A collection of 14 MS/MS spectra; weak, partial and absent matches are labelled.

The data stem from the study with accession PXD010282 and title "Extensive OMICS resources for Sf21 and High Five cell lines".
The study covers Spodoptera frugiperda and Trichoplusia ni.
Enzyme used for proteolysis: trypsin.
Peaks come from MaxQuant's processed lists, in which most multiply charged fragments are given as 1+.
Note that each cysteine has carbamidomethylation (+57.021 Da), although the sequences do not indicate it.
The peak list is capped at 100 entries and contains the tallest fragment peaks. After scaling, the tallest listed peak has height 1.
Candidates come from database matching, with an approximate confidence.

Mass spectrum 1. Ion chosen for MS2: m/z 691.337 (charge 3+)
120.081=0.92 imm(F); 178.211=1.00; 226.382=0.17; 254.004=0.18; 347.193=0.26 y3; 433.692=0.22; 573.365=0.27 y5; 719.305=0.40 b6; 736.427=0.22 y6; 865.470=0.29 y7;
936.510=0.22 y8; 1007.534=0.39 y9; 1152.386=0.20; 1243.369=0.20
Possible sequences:
- QNVFDDFQAAAEYLIAEK: high, 90%

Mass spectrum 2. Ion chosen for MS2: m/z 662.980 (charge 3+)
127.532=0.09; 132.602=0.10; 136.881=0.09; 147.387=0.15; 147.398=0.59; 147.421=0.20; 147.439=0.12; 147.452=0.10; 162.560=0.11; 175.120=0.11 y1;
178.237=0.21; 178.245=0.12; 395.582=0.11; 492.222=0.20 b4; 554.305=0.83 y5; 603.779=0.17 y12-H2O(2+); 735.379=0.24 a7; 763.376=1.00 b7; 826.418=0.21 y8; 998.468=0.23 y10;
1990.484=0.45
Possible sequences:
- GRYDSLAPEGDGNTPGPQR: high, 90%

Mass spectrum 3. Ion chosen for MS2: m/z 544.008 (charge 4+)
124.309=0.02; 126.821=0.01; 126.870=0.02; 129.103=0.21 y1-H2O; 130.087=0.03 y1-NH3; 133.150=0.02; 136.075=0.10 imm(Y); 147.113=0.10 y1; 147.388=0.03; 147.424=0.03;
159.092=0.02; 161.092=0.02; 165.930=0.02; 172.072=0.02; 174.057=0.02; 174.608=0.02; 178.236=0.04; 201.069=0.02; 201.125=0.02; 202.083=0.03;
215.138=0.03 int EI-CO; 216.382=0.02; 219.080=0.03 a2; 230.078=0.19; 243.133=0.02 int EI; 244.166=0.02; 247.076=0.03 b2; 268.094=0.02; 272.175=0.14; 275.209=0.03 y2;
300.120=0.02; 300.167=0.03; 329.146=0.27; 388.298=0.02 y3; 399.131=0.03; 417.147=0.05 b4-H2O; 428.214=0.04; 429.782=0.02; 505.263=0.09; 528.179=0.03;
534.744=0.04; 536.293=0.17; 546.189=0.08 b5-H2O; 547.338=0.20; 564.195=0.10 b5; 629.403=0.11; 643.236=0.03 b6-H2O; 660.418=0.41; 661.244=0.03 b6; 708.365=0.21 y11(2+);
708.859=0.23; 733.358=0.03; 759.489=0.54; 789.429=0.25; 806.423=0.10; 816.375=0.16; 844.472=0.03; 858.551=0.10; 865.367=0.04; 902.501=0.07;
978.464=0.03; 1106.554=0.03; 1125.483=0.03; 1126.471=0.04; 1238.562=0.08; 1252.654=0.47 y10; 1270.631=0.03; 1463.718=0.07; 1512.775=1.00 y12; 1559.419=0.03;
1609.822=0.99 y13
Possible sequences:
- MDSTEPPYSESRFEEIKK: high, 90%

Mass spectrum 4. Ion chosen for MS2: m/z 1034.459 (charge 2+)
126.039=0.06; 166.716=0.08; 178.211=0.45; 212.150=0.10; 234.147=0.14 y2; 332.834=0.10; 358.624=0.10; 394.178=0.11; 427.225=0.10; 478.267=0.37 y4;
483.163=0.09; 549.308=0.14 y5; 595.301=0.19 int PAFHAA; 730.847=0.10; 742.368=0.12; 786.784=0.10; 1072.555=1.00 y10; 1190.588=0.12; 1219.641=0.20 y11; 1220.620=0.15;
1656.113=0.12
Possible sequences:
- GEDGDM[Oxidation]EVFPAFHAAPFSK: high, 90%

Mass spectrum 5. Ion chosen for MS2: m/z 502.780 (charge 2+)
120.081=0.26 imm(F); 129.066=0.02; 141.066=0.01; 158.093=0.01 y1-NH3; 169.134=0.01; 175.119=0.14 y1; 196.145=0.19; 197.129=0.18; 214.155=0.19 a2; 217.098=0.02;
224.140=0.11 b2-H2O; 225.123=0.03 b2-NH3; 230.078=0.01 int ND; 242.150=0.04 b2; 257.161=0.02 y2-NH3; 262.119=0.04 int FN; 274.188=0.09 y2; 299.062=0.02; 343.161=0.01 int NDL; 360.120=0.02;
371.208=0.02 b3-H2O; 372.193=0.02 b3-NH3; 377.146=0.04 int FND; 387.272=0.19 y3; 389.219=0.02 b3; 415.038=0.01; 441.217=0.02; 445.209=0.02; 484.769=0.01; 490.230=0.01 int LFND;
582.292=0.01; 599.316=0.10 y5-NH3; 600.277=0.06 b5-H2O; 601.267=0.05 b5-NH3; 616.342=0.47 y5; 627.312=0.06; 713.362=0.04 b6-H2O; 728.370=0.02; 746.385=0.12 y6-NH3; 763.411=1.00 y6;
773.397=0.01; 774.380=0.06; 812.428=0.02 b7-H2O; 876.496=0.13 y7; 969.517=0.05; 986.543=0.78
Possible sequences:
- QLFNDLVR: very high, 99%

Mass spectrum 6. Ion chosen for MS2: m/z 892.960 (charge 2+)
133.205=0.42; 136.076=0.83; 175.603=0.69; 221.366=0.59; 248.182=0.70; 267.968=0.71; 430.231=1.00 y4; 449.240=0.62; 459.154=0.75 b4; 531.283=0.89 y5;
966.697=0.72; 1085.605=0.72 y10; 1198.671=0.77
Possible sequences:
- [Gln->pyro-Glu]-QSMEQLSLIQITPDAK: high, 90%

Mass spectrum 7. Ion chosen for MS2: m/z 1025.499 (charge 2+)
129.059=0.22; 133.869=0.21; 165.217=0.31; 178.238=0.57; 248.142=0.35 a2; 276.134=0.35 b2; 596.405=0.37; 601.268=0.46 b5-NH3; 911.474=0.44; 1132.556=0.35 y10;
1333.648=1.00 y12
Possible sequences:
- QFVNEVNSGQECGIILDK: low, 60%

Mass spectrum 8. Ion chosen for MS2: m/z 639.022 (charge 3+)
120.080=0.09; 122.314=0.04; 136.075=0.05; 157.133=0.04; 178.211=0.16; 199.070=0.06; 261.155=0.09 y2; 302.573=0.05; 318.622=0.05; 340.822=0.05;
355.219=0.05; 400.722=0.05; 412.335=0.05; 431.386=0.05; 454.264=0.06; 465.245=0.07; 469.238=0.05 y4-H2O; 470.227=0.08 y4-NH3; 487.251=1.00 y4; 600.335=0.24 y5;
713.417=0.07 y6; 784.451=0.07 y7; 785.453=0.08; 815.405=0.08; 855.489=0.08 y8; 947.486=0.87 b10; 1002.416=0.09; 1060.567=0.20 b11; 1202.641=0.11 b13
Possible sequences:
- APPPGPTLSEIAAILPENK: high, 90%

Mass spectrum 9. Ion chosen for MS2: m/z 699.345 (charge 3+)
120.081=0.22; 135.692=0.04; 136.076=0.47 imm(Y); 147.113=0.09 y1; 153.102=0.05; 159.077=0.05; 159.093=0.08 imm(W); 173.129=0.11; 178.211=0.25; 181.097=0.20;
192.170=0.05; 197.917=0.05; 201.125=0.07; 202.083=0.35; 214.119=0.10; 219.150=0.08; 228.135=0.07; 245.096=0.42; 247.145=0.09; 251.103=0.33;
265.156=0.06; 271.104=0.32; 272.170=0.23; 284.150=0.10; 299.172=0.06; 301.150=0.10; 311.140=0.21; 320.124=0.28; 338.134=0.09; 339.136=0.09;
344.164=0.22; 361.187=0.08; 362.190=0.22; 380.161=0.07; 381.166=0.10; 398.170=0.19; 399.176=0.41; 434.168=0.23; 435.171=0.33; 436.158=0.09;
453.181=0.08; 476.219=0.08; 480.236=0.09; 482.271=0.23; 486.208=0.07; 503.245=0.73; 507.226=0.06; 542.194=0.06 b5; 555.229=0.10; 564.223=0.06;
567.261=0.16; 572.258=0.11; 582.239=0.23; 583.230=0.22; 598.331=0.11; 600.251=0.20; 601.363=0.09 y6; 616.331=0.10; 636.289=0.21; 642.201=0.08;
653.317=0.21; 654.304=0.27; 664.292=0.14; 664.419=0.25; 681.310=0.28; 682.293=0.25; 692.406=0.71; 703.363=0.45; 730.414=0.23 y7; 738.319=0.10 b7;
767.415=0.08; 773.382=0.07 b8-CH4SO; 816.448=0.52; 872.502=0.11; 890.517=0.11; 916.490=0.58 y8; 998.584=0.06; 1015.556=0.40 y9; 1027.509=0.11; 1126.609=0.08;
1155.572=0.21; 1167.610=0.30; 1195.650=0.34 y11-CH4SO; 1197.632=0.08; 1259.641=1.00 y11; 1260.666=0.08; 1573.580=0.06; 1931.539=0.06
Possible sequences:
- YM[Oxidation]SSGPVVPM[Oxidation]VWEGLNAVK: high, 90%

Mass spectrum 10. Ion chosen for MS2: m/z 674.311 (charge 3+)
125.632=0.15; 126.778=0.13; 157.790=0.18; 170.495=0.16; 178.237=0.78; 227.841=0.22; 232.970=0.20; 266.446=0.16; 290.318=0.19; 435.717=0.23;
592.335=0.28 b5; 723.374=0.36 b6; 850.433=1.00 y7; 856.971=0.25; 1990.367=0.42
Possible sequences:
- RHLANMM[Oxidation]GEDPETFTQK: low, 55%

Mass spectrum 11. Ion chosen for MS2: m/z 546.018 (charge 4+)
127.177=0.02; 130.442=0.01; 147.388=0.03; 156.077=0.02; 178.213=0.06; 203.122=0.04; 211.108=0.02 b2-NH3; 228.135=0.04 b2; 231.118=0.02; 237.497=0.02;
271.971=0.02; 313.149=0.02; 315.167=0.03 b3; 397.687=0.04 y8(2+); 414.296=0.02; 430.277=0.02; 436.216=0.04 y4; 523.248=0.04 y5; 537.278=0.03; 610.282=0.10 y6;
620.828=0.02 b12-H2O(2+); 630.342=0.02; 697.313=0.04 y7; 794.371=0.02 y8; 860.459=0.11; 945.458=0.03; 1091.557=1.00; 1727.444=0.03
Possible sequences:
- VQSPSTVHHVVSEPSSSSSSR: high, 90%

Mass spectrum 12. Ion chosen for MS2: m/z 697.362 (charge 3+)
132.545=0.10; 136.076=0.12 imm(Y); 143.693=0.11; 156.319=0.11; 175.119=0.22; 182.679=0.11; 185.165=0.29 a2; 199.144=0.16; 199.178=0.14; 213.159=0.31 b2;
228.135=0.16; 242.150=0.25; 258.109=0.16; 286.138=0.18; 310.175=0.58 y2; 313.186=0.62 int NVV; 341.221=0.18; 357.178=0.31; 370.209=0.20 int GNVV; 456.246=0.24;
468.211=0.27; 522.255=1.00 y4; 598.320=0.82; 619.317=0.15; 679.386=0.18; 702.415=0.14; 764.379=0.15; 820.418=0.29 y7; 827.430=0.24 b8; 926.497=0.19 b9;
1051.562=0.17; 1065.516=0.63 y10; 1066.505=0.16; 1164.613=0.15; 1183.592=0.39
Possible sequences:
- LVLDSQGNVVSSAANLPDYK: high, 90%

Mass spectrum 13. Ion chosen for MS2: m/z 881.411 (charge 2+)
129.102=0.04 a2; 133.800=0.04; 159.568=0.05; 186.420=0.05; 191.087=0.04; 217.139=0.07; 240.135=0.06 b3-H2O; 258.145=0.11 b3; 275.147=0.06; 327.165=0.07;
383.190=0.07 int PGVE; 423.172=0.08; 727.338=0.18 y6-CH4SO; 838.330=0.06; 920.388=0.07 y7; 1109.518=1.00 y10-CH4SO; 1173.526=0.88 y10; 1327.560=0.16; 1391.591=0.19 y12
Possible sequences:
- GVTISMPGVEPQDM[Oxidation]ER: high, 90%

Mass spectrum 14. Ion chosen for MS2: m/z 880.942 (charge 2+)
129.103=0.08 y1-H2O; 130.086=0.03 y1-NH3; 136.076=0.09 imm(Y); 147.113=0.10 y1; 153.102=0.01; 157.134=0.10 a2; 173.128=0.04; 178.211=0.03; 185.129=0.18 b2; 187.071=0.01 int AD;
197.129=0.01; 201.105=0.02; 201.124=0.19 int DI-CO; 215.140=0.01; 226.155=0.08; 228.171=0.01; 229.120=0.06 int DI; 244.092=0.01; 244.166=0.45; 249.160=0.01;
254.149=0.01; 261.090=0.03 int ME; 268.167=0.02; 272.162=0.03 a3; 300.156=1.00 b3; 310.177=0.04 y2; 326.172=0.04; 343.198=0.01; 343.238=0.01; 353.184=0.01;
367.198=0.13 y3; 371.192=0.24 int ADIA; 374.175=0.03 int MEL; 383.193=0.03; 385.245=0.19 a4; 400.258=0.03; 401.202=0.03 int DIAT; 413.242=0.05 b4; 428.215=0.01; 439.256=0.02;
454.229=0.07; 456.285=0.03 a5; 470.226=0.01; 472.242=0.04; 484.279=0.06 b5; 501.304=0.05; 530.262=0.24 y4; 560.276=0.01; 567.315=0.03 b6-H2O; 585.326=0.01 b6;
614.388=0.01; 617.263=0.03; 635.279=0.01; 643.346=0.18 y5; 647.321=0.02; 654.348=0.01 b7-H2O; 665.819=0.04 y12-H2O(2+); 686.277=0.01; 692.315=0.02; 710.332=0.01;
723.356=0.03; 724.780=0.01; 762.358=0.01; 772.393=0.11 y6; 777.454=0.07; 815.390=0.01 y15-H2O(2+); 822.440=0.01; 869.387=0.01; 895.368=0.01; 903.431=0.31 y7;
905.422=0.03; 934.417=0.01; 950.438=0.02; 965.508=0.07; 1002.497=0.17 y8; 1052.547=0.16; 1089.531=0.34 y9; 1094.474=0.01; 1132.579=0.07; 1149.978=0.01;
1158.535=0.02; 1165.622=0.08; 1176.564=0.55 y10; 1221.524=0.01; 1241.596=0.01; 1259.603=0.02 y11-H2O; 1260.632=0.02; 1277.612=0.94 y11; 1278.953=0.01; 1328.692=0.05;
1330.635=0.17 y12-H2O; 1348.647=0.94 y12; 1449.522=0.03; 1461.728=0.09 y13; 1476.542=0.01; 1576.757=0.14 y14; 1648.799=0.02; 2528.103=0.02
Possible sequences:
- IADIATSSVMELYGYK: very high, 99%